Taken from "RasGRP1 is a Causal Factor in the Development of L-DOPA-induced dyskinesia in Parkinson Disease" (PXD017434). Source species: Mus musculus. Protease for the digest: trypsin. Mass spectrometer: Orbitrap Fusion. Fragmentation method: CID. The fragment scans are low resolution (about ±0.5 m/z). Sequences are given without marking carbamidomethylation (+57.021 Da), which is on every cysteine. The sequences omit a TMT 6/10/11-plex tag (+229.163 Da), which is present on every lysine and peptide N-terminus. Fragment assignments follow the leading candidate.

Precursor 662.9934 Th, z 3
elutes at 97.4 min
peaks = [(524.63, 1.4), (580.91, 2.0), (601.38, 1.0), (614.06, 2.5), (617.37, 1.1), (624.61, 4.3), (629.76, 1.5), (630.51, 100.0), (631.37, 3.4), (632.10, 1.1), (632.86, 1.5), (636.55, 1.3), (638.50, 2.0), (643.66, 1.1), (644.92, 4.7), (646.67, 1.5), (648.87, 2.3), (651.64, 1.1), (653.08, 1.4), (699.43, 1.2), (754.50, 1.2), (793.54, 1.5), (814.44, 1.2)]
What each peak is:
644.92 b10 2+
630.51 precursor-H3PO4 3+
Shortlist: {"LPGQEGVHIQPMS(ph)ER": "fairly high, 90%"}
Chemical formula: C79[13C]4H137N23[15N]O28PS
Calculated mass: 1985.9597 Da
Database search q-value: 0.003
From protein: Prickle-like protein 2 (Prickle2, Q80Y24)
Stretches of unproven order: L1-Q10, P11-R15